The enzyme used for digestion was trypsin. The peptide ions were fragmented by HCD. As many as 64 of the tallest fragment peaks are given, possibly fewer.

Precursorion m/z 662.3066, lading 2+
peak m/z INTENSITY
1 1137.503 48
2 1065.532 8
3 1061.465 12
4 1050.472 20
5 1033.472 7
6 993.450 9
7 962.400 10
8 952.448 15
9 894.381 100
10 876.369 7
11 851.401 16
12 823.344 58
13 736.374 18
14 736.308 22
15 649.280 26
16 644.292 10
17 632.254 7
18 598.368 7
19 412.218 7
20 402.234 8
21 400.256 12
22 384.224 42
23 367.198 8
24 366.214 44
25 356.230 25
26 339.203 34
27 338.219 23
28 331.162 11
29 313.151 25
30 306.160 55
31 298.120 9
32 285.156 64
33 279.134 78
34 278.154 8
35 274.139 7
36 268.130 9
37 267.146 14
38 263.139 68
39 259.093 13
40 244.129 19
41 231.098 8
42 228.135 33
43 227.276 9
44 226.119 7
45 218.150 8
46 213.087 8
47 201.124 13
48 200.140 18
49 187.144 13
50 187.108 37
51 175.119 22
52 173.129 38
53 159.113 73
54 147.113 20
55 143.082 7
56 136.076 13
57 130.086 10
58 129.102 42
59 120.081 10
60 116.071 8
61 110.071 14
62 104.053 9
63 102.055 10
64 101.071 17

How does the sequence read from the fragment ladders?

The precursor is at m/z 662.3066, its charge is 2+, and its neutral mass is 1322.599 Da.

Starting from water plus a proton (19.018), the y series reads from the C-terminus:
y1 175.119: +156.101 = R
y2 306.160: +131.041 = M
y(n) 649.280: +343.120 = unidentified residues
y(n) 736.308: +87.028 = S
y(n) 823.344: +87.036 = S
y(n) 894.381: +71.037 = A
y(n) 993.450: +99.069 = V
y(n) 1050.472: +57.022 = G
y(n) 1137.503: +87.031 = S
What remains between the final y ion and the whole peptide (MH+)? 186.10 = possibly S + V (order not shown)

Start at 1.007 (a proton) and follow the b series from the N-terminus:
b2 187.108: +186.101 = possibly S + V (order not shown)
b3 274.139: +87.031 = S
b4 331.162: +57.023 = G

What the steps support is <gap 186.101>SGVASS<gap 343.120>MR; they leave the rest open.

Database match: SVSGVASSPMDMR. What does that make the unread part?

186.101 Da is SV, whose residues add up to 186.100.
343.120 Da is PMD, whose residues add up to 343.120.
The whole peptide comes to 1322.596 Da, against 1322.599 measured.

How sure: near certain
Peak assignments:
104.053 Imm-M
159.113 a2
175.119 y1
187.108 b2
226.119 internal VSG-H2O
228.135 internal GVA
244.129 internal VSG
274.139 b3
306.160 y2
313.151 b4-H2O
331.162 b4
412.218 b5-H2O
632.254 y5-NH3
649.280 y5
736.308 y6
823.344 y7
876.369 y8-H2O
894.381 y8
993.450 y9
1050.472 y10
1137.503 y11